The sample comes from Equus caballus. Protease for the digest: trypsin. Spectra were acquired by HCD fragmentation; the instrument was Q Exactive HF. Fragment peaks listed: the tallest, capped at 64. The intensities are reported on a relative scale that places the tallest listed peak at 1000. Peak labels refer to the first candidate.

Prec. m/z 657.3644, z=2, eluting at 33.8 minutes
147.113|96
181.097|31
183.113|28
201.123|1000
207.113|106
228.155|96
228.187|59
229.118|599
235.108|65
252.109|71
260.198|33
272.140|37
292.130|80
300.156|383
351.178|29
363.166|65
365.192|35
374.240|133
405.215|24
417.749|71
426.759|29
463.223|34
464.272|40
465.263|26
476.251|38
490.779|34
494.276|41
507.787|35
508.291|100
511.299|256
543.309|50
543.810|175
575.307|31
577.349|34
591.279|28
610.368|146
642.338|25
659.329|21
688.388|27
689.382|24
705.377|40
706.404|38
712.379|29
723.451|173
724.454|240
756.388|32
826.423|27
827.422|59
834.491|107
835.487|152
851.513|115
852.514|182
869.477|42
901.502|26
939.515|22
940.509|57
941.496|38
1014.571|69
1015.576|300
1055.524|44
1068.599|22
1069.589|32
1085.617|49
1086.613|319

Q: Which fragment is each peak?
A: y1 +K 147.113; y2 +I 260.198; y3 +N 374.240; y4 +H 511.299; y5 +V 610.368; y6 +L 723.451; y7 +Q 851.513; y8 +Y 1014.571; y8++ 507.787; y9 +A 1085.617; y9++ 543.309; b2 +DI 229.118; b3 +A 300.156; b4 +Y 463.223; b5 +Q 591.279; y4-NH3 494.276; y7-NH3 834.491; y7-NH3++ 417.749; y9-NH3 1068.599; b10-H2O++ 575.307; a2 201.123; int. AY-CO 207.113; int. AY 235.108; int. HN 252.109; int. YQ 292.130; int. VHN 351.178; int. AYQ 363.166; int. HNI 365.192; int. YQL 405.215; int. IAYQ 476.251

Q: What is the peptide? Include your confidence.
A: DIAYQLVHNIK (near certain)